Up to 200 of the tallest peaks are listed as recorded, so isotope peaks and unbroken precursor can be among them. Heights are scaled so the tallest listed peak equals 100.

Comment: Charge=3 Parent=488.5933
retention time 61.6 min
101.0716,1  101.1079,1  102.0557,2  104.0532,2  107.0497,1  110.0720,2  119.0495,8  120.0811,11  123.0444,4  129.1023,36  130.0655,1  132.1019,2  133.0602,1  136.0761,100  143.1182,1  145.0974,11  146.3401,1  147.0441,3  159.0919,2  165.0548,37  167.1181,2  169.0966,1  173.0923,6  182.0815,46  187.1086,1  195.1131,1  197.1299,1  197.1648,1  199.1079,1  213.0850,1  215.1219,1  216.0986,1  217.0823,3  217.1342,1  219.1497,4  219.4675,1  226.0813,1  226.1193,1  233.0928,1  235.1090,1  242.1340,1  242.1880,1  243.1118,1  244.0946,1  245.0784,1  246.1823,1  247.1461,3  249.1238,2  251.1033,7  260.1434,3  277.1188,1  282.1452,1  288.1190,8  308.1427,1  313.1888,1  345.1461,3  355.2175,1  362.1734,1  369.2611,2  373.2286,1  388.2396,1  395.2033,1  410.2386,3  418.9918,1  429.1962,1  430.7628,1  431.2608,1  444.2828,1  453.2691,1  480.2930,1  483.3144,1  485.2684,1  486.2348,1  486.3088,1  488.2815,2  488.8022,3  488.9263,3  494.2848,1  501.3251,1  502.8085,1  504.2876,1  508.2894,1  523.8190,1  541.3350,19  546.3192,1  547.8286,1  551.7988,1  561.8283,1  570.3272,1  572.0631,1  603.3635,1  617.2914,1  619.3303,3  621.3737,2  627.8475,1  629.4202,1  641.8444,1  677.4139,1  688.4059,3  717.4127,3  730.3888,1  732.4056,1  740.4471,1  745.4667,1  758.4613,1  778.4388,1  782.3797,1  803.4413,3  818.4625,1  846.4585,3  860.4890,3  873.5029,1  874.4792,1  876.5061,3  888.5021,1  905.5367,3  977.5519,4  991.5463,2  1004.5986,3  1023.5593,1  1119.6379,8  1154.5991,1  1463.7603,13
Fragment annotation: a1 = 101.1079; immonium E = 102.0557; immonium M = 104.0532; immonium F = 120.0811; immonium Y = 136.0761; y1 = 182.0815; internal-FV-CO = 219.1497; b2-H2O = 242.1340; internal-KL = 242.1880; internal-FV = 247.1461; internal-EF-CO = 249.1238; b2 = 260.1434; internal-EF = 277.1188; y2 = 345.1461; internal-FVD = 362.1734; internal-MKL = 373.2286; b3 = 388.2396; b7++ = 453.2691; b4-H2O = 483.3144; b8-NH3++ = 494.2848; b4 = 501.3251; b8++ = 502.8085; internal-KEFV = 504.2876; b9-NH3++ = 551.7988; b5 = 629.4202; b10++ = 641.8444; b6-H2O = 740.4471; b6 = 758.4613; b7-NH3 = 888.5021; b7 = 905.5367; b8 = 1004.5986; b9 = 1119.6379; precursor = 1463.7603
Top candidate: KMKLKEFVDYY (confidence 99%)
Molecular formula: C70H106N14O18S
Precursor error: +3.4 ppm
Explained intensity: 48%
Backbone bonds with an ion: 9 of 10
Taxon: Homo sapiens
Observed mass: 1462.758 Da
Further peaks fit a co-eluting peptide: TADFPPSKL, charge 2, m/z 488.26; its peaks: y1 = 132.1019; b2 = 173.0923; b3 = 288.1190; y4 = 444.2828; y5 = 541.3350; y6 = 688.4059

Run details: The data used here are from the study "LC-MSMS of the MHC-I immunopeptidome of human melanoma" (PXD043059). Sample source (organism): Homo sapiens. Undigested sample; no protease applied. Acquisition instrument: orbitrap.